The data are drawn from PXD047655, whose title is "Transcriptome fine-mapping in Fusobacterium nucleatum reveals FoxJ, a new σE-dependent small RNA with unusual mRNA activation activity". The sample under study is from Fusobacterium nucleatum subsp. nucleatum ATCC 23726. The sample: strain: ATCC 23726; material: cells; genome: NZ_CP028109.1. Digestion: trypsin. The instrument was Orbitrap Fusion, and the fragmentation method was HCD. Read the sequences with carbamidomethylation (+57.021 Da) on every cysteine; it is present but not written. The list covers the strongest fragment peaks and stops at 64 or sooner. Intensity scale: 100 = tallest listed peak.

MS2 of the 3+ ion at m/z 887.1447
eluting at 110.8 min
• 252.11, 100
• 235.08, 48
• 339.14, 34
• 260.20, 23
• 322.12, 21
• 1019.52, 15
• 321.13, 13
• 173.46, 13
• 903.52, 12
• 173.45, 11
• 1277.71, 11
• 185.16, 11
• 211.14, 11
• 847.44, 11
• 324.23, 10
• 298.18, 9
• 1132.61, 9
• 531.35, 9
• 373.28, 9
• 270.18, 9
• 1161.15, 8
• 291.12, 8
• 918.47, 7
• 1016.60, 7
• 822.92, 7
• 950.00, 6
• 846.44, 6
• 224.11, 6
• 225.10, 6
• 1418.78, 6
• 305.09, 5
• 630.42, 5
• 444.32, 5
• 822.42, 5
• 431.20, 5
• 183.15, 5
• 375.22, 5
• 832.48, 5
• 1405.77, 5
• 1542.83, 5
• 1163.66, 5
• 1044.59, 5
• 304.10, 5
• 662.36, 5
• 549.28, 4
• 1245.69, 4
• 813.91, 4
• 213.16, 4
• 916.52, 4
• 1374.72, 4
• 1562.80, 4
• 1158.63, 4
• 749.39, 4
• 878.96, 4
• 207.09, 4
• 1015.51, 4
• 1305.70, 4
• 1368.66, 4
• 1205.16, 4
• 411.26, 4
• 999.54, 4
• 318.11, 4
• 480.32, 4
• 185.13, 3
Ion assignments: 260.20 is y2, 373.28 is y3, 444.32 is y4, 531.35 is y5, 630.42 is y6, 832.48 is y8, 903.52 is y9, 1016.60 is y10, 1163.66 is y11, 1277.71 is y12, 1405.77 is y13, 1542.83 is y14, 950.00 is y18²⁺, 999.54 is y19²⁺, 1161.15 is y22²⁺, 252.11 is b2, 339.14 is b3, 549.28 is b5, 662.36 is b6, 822.42 is b15²⁺, 878.96 is b16²⁺, 1015.51 is b19²⁺, 235.08 is b2-NH3, 321.13 is b3-H2O, 322.12 is b3-NH3, 813.91 is b15-NH3²⁺, 224.11 is a2, 183.15 is int(PL-CO), 185.13 is int(IA), 185.16 is int(IV-CO), 207.09 is int(HS-H2O), 211.14 is int(PL), 213.16 is int(IV), 225.10 is int(HS), 270.18 is int(IVG), 298.18 is int(SPL), 324.23 is int(PLI), 411.26 is int(SPLI), 480.32 is int(PLIVG), 822.92 is b15²⁺ M+1
Rank 1: NHSPLIVGLGEHQNFIASDVSAILK [near certain, 99%]
Modifications: none
Molecular formula: C119H191N33O36
Precursor mass error: -0.3 ppm
Explained intensity: 75%
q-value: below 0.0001
Protein match: Glutamine--fructose-6-phosphate aminotransferase [isomerizing] (glmS, Q8RG65)
Position in protein: 175-199
Observed mass: 2658.412 Da
Order taken from the database: N1-H2, P4-L5, G8-E11, S18-D19, L24-K25